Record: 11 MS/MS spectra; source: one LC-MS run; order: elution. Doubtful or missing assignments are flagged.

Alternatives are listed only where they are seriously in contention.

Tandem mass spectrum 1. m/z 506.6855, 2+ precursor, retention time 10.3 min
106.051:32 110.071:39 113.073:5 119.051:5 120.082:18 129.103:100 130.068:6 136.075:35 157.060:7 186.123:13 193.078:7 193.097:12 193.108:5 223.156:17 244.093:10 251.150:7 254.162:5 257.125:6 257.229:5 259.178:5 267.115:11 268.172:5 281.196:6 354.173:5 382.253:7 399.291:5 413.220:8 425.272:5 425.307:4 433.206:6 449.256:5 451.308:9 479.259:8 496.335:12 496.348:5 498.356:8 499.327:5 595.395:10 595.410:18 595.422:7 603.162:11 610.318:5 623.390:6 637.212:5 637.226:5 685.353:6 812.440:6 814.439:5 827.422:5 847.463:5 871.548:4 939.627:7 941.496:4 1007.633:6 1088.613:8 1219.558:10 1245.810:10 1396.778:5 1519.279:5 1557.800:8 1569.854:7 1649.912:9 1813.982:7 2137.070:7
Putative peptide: not identified

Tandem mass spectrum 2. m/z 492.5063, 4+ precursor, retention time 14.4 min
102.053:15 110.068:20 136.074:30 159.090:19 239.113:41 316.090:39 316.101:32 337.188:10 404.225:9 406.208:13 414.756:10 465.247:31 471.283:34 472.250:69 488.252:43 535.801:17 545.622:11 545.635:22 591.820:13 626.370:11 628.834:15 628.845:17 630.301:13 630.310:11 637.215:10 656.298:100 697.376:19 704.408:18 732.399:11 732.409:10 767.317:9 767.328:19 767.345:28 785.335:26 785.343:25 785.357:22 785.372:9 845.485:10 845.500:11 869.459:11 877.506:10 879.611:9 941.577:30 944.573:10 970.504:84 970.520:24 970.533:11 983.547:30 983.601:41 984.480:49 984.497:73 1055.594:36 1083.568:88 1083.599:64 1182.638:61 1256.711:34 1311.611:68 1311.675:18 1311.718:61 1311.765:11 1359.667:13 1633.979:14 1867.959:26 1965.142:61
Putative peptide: THGLIREYIVEYSRSGS
Confidence in the match: 90%
Elemental formula: C86H135N25O28
Precursor mass error: +2.7 ppm
Annotation:
mz,ion
406.208,y4
656.298,y6
785.343,y7
239.113,b2
404.225,b7++
970.504,b8
1083.599,b9
1182.638,b10
591.820,b10++
1311.718,b11
767.328,y7-H2O
1055.594,a9
488.252,prec-NH3++++
102.053,immonium E
136.074,immonium Y

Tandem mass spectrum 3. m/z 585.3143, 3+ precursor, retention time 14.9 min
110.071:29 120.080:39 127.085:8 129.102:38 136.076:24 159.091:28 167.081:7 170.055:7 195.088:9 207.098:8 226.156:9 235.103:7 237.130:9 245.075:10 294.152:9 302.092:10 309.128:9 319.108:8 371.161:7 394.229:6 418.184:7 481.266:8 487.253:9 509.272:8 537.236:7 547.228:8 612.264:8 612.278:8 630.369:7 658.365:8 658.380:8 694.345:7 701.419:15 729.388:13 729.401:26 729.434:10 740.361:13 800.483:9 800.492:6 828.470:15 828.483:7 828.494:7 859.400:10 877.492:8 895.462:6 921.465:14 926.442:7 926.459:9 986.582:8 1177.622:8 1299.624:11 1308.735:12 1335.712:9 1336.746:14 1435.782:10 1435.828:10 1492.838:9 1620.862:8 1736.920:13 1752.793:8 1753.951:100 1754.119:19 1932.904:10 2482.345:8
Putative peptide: SGPRIFAVWKGHVGQD
Confidence in the match: 99%
Elemental formula: C80H120N24O21
Precursor mass error: +8.6 ppm
Annotation:
mz,ion
418.184,y4
612.278,y6
740.361,y7
926.442,y8
658.365,b6
729.401,b7
828.470,b8
1336.746,b12
1435.782,b13
1492.838,b14
1620.862,b15
245.075,y2-NH3
302.092,y3-NH3
537.236,y5-H2O
630.369,a6
800.483,a8
1308.735,a12
294.152,int(GHV)
110.071,immonium H
120.080,immonium F
159.091,immonium W

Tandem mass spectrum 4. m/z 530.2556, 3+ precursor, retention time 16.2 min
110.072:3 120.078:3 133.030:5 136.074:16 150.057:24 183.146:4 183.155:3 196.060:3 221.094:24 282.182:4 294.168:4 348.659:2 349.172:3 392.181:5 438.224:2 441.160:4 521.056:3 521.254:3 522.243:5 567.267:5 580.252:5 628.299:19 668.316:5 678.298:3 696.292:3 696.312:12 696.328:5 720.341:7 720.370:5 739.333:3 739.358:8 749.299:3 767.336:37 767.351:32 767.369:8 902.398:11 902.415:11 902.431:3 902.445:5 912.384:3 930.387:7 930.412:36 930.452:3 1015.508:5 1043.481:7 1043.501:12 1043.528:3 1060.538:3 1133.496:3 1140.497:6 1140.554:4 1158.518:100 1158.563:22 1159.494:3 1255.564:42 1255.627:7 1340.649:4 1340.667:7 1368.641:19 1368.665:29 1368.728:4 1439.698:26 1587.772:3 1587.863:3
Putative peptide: RHGSEEAYIDPIAM
Confidence in the match: 99%
Elemental formula: C68H105N19O23S
Precursor mass error: +6.2 ppm
Annotation:
mz,ion
150.057,y1
221.094,y2
294.168,b2
438.224,b4
567.267,b5
696.312,b6
348.659,b6++
767.336,b7
930.412,b8
1043.481,b9
522.243,b9++
1158.518,b10
1255.564,b11
628.299,b11++
1368.665,b12
1439.698,b13
720.341,b13++
1133.496,y10-H2O
678.298,b6-H2O
912.384,b8-H2O
1140.497,b10-H2O
668.316,a6
739.358,a7
902.415,a8
1015.508,a9
1340.667,a12
282.182,int(PIA)
392.181,int(YID)
110.072,immonium H
136.074,immonium Y

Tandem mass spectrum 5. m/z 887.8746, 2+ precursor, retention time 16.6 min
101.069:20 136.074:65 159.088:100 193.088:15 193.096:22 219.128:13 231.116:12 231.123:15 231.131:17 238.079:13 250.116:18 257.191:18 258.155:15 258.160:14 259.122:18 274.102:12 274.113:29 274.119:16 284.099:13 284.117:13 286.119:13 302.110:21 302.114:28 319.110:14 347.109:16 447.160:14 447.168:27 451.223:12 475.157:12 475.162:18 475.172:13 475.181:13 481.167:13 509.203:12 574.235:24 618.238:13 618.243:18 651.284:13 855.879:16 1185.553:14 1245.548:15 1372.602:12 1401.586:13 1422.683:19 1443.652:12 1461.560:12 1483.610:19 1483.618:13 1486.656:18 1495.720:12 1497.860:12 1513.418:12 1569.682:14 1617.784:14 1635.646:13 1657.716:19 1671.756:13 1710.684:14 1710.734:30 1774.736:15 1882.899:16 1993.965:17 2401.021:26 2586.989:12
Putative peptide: (+42.01)-MDWVM(+15.99)KHNGPNDASD
Confidence in the match: 90%
Elemental formula: C73H107N21O27S2
Precursor mass error: +14.6 ppm
Annotation:
mz,ion
618.238,y6
1486.656,y13
475.162,b3
574.235,b4
1483.610,b12
274.102,y3-H2O
447.168,a3
1774.736,prec

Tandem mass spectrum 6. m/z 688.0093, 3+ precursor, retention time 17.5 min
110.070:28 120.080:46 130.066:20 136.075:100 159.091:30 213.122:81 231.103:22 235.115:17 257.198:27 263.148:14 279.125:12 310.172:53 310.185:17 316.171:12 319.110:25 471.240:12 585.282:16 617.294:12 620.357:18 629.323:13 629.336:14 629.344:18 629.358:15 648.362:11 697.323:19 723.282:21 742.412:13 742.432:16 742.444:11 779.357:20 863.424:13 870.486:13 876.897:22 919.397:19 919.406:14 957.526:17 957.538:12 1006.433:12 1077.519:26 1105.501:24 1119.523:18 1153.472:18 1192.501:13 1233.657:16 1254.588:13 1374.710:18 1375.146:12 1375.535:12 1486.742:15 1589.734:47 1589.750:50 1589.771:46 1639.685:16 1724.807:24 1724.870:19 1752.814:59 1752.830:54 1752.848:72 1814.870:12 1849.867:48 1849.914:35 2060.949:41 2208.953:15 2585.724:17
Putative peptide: VPHHGFEDWSQIRYPPP
Confidence in the match: 99%
Elemental formula: C97H132N26O25
Precursor mass error: +9.9 ppm
Annotation:
mz,ion
213.122,y2
310.172,y3
629.344,y5
742.432,y6
870.486,y7
957.526,y8
471.240,b4
919.406,b8
1105.501,b9
1192.501,b10
1589.771,b13
1752.830,b14
876.897,b14++
1849.867,b15
316.171,b3-H2O
235.115,int(PH)
110.070,immonium H
120.080,immonium F
136.075,immonium Y
159.091,immonium W

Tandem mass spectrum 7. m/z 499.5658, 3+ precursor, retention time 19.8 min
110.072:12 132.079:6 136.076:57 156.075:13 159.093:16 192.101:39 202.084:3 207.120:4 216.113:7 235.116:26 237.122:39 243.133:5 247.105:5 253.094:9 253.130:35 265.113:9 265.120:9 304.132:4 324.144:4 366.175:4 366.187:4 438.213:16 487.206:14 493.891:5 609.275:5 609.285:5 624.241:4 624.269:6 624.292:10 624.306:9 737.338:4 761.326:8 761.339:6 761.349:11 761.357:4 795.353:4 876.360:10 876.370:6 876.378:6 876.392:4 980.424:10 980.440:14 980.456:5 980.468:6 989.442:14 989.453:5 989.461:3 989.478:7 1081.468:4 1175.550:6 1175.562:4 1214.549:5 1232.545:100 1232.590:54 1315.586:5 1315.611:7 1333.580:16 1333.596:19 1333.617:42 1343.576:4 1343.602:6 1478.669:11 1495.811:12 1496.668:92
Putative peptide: YTGWLDHWGQPH
Confidence in the match: 99%
Elemental formula: C71H89N19O18
Precursor mass error: +8.2 ppm
Annotation:
mz,ion
156.075,y1
253.130,y2
438.213,y4
624.292,y5
761.349,y6
876.378,y7
989.461,y8
1175.550,y9
1232.545,y10
1333.617,y11
265.120,b2
235.116,y2-H2O
1214.549,y10-H2O
1315.586,y11-H2O
247.105,b2-H2O
304.132,b3-H2O
237.122,a2
493.891,prec-NH3+++
1496.668,prec
253.094,int(DH)
324.144,int(HW)
366.175,int(LDH)
110.072,immonium H
136.076,immonium Y
159.093,immonium W

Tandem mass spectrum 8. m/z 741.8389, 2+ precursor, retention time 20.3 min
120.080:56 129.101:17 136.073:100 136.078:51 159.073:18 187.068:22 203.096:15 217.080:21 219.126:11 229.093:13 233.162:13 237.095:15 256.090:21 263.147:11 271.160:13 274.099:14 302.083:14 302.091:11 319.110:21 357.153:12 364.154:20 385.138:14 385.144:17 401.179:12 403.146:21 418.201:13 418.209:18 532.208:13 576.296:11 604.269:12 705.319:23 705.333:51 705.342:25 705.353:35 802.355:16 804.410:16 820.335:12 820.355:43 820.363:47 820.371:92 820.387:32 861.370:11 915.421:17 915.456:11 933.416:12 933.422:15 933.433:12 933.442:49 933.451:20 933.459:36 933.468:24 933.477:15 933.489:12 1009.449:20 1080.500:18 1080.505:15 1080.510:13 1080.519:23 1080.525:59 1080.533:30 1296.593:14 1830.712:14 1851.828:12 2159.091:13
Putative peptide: GESEFLDTWNRE
Confidence in the match: 99%
Elemental formula: C64H91N17O24
Precursor mass error: +14.1 ppm
Annotation:
mz,ion
418.201,y3
604.269,y4
705.333,y5
820.355,y6
933.442,y7
1080.510,y8
1296.593,y10
187.068,b2
274.099,b3
403.146,b4
401.179,y3-NH3
802.355,y6-H2O
915.421,y7-H2O
256.090,b3-H2O
385.138,b4-H2O
532.208,b5-H2O
861.370,b8-H2O
159.073,a2
364.154,int(SEF)
120.080,immonium F

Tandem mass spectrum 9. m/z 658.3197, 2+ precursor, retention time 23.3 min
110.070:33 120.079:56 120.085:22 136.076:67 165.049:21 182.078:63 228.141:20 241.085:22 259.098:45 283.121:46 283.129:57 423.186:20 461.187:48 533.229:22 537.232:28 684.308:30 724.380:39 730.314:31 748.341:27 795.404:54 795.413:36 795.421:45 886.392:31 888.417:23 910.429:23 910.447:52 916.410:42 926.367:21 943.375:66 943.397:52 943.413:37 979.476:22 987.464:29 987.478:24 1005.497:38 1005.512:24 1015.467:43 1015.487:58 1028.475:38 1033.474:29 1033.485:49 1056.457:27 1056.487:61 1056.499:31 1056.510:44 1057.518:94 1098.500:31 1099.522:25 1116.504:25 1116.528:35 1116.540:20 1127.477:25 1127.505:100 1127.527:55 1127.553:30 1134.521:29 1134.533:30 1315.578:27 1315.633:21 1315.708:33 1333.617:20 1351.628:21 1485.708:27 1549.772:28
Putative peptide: unidentified

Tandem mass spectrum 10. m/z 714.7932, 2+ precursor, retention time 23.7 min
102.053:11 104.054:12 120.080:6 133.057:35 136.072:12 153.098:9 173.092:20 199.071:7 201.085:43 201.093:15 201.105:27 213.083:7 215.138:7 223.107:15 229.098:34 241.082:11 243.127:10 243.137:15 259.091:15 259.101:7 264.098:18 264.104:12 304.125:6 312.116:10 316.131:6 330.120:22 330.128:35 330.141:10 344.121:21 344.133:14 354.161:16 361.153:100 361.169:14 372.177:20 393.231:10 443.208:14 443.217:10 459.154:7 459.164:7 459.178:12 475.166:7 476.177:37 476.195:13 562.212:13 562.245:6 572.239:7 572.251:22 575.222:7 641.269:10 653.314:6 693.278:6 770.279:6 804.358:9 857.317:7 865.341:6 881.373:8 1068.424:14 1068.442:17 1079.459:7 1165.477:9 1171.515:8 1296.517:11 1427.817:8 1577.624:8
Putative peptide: AEELESYMDPMN
Confidence in the match: 99%
Elemental formula: C59H89N13O24S2
Precursor mass error: +9.3 ppm
Annotation:
mz,ion
133.057,y1
264.104,y2
361.153,y3
476.177,y4
770.279,y6
857.317,y7
201.085,b2
330.128,b3
443.217,b4
572.251,b5
1068.424,b9
1165.477,b10
1296.517,b11
344.133,y3-NH3
459.154,y4-NH3
312.116,b3-H2O
641.269,b6-H2O
804.358,b7-H2O
173.092,a2
201.105,int(PM-CO)
213.083,int(DP)
215.138,int(EL-CO)
229.098,int(PM)
241.082,int(EE-H2O)
243.137,int(EL)
259.091,int(EE)
344.121,int(MDP)
354.161,int(EEL-H2O)
372.177,int(EEL)
475.166,int(MDPM)
102.053,immonium E
104.054,immonium M

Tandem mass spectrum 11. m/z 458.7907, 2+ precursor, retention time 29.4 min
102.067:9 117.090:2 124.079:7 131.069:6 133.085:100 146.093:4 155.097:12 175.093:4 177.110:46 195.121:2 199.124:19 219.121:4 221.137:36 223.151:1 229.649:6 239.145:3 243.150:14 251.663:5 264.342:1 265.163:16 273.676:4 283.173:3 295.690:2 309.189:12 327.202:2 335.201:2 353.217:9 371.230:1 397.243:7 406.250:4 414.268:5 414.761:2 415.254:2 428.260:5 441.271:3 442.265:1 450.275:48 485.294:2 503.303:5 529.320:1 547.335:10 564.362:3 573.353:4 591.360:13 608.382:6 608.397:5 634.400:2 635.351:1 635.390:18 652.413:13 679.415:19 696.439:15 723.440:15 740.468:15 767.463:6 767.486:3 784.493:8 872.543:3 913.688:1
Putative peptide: not identified

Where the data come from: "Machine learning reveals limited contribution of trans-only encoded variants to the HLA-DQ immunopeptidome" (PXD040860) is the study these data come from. This one is from Homo sapiens. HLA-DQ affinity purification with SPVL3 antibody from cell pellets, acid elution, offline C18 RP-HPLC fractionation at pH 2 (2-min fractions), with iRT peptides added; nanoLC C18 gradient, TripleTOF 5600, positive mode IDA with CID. Conditions of this sample: run type: fraction series; strain: IHW09061; material: HLA-homozygous B lymphoblastoid cells; medium: RPMI with 15% fetal bovine serum and sodium pyruvate; extract: HLA-DQ-bound peptides (SPVL3 antibody affinity eluate); fraction: RP-HPLC fraction 22. No protease step here; the peptides were measured undigested. Mass spectrometer: TripleTOF 5600.